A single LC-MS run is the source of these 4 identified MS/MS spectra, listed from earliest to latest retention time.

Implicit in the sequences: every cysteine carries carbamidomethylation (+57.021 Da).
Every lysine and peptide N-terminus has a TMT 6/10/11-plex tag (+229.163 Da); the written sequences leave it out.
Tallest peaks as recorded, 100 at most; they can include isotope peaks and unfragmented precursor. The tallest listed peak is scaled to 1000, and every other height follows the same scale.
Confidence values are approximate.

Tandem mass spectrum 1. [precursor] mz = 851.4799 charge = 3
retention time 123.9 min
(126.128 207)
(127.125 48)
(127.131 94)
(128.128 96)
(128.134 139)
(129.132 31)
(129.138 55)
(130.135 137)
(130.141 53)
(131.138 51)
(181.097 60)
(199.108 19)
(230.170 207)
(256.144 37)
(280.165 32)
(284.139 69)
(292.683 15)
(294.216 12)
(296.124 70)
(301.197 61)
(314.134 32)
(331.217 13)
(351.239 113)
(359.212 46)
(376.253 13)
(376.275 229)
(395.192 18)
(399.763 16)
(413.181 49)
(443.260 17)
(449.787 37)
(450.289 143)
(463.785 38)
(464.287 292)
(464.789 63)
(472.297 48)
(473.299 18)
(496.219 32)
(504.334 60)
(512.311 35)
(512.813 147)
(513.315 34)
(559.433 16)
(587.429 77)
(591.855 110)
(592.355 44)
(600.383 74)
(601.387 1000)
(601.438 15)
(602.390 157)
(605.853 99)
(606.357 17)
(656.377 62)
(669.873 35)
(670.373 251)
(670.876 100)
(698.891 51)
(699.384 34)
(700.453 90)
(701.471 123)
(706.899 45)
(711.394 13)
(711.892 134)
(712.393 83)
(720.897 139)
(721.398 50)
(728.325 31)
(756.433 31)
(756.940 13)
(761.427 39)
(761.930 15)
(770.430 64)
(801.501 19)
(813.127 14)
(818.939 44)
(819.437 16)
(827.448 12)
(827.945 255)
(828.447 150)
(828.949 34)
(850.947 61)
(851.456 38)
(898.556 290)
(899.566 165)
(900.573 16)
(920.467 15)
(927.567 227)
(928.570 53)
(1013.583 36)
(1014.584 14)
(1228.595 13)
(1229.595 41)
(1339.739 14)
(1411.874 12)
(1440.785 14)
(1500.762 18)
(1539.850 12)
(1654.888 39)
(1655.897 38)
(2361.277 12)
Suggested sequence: KNPEPWETVDPTVPQK [99%]
Marked peaks: 376.275 (y1); 504.334 (y2); 601.387 (y3); 301.197 (y3^2); 700.453 (y4); 801.501 (y5); 898.556 (y6); 1013.583 (y7); 587.429 (b1); 294.216 (b1^2); 701.471 (b2); 351.239 (b2^2); 399.763 (b3^2); 927.567 (b4); 464.287 (b4^2); 512.813 (b5^2); 605.853 (b6^2); 1339.739 (b7); 670.373 (b7^2); 1440.785 (b8); 720.897 (b8^2); 1539.850 (b9); 770.430 (b9^2); 1654.888 (b10); 827.945 (b10^2); 292.683 (y3-NH3^2); 711.892 (b8-H2O^2); 761.427 (b9-H2O^2); 818.939 (b10-H2O^2); 559.433 (a1); 899.566 (a4); 181.097 (int PT-H2O); 199.108 (int PT); 256.144 (int PW-CO); 284.139 (int PW); 296.124 (int DPT-H2O); 314.134 (int DPT); 413.181 (int EPW); 728.325 (int PWETVD); 230.170 (tag ion); 126.128 (reporter); 127.125 (reporter); 127.131 (reporter); 128.128 (reporter); 128.134 (reporter); 129.132 (reporter); 129.138 (reporter); 130.135 (reporter); 130.141 (reporter); 131.138 (reporter); 464.789 (b4^2 M+1); 513.315 (b5^2 M+1); 602.390 (y3 M+1); 606.357 (b6^2 M+1); 670.876 (b7^2 M+1); 712.393 (b8-H2O^2 M+1); 721.398 (b8^2 M+1); 761.930 (b9-H2O^2 M+1); 819.437 (b10-H2O^2 M+1); 828.447 (b10^2 M+1); 828.949 (b10^2 M+2); 900.573 (a4 M+1); 928.570 (b4 M+1); 1014.584 (y7 M+1); 1655.897 (b10 M+1)

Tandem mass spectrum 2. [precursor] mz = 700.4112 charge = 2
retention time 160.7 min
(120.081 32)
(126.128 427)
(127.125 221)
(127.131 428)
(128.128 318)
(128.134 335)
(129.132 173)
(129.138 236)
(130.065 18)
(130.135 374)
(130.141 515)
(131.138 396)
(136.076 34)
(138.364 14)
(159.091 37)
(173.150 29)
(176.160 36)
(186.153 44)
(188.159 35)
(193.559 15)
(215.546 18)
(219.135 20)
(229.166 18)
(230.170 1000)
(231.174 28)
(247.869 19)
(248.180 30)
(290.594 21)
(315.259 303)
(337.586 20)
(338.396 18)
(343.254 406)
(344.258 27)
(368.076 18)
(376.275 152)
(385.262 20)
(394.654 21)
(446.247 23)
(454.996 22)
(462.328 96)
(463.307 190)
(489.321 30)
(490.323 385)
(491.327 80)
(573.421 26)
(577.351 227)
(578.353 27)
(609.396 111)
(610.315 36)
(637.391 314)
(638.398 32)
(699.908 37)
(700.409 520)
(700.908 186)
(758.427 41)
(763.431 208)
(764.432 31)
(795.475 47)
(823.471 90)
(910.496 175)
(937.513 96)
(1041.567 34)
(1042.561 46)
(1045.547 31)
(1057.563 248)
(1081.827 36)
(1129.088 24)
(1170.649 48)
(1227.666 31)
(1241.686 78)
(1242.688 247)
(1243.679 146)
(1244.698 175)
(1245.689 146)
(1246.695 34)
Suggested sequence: LFFWNSK [99%]
Marked peaks: 376.275 (y1); 463.307 (y2); 577.351 (y3); 763.431 (y4); 910.496 (y5); 1057.563 (y6); 343.254 (b1); 490.323 (b2); 637.391 (b3); 823.471 (b4); 937.513 (b5); 315.259 (a1); 462.328 (a2); 609.396 (a3); 795.475 (a4); 700.409 (precursor^2); 120.081 (immonium F); 159.091 (immonium W); 230.170 (tag ion); 126.128 (reporter); 127.125 (reporter); 127.131 (reporter); 128.128 (reporter); 128.134 (reporter); 129.132 (reporter); 129.138 (reporter); 130.135 (reporter); 130.141 (reporter); 131.138 (reporter); 231.174 (tag ion M+1); 344.258 (b1 M+1); 491.327 (b2 M+1); 578.353 (y3 M+1); 638.398 (b3 M+1); 700.908 (precursor^2 M+1); 764.432 (y4 M+1)

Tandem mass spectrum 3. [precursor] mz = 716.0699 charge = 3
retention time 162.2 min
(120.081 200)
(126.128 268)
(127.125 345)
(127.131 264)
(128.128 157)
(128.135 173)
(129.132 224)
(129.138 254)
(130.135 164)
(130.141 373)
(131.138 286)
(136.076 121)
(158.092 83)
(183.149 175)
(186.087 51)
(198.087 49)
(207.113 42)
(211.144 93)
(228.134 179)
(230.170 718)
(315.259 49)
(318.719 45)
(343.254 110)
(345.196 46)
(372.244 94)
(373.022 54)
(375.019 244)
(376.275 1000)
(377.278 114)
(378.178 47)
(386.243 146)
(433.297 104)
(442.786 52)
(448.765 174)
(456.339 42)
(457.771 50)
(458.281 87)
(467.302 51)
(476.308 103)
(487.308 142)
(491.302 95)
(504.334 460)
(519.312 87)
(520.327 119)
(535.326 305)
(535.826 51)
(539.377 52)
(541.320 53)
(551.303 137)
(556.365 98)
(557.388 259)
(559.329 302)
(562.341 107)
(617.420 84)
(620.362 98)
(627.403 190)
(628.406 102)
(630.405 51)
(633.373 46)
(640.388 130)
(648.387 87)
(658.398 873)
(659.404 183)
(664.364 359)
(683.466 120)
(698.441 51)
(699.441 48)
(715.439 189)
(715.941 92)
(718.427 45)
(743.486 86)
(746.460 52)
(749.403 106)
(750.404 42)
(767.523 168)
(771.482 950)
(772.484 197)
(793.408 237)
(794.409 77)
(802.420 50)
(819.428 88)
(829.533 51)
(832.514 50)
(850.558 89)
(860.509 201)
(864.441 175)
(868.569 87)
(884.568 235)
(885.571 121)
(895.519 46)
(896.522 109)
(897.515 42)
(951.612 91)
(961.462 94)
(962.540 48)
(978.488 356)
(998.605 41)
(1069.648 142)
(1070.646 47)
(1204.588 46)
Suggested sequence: DITVILNAVNAECQK [99%]
Marked peaks: 376.275 (y1); 504.334 (y2); 664.364 (y3); 793.408 (y4); 864.441 (y5); 978.488 (y6); 345.196 (b1); 458.281 (b2); 559.329 (b3); 658.398 (b4); 771.482 (b5); 884.568 (b6); 998.605 (b7); 1069.648 (b8); 487.308 (y2-NH3); 961.462 (y6-NH3); 541.320 (b3-H2O); 640.388 (b4-H2O); 630.405 (a4); 743.486 (a5); 158.092 (int NA-CO); 186.087 (int NA); 228.134 (int LN); 230.170 (tag ion); 126.128 (reporter); 127.125 (reporter); 127.131 (reporter); 128.128 (reporter); 128.135 (reporter); 129.132 (reporter); 129.138 (reporter); 130.135 (reporter); 130.141 (reporter); 131.138 (reporter); 377.278 (y1 M+1); 659.404 (b4 M+1); 772.484 (b5 M+1); 794.409 (y4 M+1); 885.571 (b6 M+1); 1070.646 (b8 M+1)

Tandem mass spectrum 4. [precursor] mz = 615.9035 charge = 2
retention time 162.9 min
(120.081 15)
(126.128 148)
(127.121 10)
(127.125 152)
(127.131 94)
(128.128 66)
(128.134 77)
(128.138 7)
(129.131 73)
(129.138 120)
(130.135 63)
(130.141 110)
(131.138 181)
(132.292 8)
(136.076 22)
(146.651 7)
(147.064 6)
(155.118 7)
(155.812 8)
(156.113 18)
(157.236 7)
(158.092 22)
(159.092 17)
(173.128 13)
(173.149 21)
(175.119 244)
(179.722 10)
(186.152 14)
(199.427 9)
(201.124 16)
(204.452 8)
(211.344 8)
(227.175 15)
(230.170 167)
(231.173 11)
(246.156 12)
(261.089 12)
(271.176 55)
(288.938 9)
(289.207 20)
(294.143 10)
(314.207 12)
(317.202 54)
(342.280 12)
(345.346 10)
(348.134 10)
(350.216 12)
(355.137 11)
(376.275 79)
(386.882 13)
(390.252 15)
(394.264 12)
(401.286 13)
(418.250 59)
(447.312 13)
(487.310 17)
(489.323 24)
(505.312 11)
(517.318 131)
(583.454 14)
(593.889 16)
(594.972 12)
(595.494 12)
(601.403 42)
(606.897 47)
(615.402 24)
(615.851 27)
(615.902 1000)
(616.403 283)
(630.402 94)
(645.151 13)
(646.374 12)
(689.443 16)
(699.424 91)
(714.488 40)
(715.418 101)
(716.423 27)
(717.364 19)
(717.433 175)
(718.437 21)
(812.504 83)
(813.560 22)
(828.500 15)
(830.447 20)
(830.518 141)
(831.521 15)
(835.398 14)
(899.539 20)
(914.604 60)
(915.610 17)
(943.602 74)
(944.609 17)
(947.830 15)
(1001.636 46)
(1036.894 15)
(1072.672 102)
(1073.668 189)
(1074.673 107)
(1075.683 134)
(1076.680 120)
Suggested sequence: STVLSLLLR [99%]
Marked peaks: 175.119 (y1); 401.286 (y3); 601.403 (y5); 714.488 (y6); 813.560 (y7); 914.604 (y8); 317.202 (b1); 418.250 (b2); 517.318 (b3); 630.402 (b4); 717.433 (b5); 830.518 (b6); 943.602 (b7); 158.092 (y1-NH3); 271.176 (y2-NH3); 699.424 (b5-H2O); 812.504 (b6-H2O); 289.207 (a1); 390.252 (a2); 489.323 (a3); 689.443 (a5); 915.610 (a7); 606.897 (precursor-H2O^2); 615.902 (precursor^2); 173.128 (int TV-CO); 201.124 (int TV); 227.175 (int LL); 314.207 (int TVL); 230.170 (tag ion); 126.128 (reporter); 127.121 (reporter); 127.125 (reporter); 127.131 (reporter); 128.128 (reporter); 128.134 (reporter); 128.138 (reporter); 129.131 (reporter); 129.138 (reporter); 130.135 (reporter); 130.141 (reporter); 131.138 (reporter); 231.173 (tag ion M+1); 616.403 (precursor^2 M+1); 718.437 (b5 M+1); 831.521 (b6 M+1); 944.609 (b7 M+1)

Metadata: Sample: Homo sapiens. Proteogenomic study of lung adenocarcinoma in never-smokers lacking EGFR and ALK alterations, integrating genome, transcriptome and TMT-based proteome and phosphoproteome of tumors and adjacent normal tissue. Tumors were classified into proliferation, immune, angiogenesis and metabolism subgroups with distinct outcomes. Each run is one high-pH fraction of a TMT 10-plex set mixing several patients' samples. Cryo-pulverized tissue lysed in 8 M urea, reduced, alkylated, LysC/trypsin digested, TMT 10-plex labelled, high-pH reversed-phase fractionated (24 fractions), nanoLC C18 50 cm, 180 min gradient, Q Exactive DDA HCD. The peptides come from proteins digested with trypsin. The instrument in this experiment was Q Exactive; ions were fragmented by HCD.